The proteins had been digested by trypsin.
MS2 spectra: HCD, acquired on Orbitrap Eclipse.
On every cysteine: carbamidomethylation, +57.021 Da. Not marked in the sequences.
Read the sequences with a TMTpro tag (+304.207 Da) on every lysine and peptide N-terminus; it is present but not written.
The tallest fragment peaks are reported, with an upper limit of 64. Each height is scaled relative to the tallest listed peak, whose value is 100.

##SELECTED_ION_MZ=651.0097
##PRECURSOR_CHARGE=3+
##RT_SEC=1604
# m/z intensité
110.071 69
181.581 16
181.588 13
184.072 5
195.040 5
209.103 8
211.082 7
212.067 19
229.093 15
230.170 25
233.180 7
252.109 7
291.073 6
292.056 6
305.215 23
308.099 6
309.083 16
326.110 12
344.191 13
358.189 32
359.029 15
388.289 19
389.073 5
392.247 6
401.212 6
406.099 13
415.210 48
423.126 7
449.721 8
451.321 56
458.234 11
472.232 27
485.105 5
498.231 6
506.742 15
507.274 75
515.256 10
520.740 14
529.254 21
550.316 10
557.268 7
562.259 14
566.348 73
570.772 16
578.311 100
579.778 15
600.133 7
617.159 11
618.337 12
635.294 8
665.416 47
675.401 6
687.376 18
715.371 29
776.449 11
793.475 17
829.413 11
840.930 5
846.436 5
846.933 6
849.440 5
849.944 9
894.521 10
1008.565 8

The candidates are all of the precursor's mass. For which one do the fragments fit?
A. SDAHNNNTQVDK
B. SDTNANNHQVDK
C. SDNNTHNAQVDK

The peptide is SDAHNNNTQVDK (A).

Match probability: 0.99
Fragment annotation:
- b3, 578.311
- b2, 507.274
- y2, 566.348
- immonium H, 110.071
- y1, 451.321
- b5(2+), 415.210
- y3, 665.416
- b4(2+), 358.189
- b4, 715.371
- b6(2+), 472.232
- whole tag, 305.215
- b7(2+), 529.254
- a4, 687.376
- y4, 793.475
- b8-18(2+), 570.772
- b8(2+), 579.778
- internal-NN, 229.093
- b7-17(2+), 520.740
- y4-17, 776.449
- b5, 829.413
- y5, 894.521
- a3, 550.316
- b9-17(2+), 635.294
- internal-AH, 209.103
- y6, 1008.565
- internal-HN, 252.109
- b1, 392.247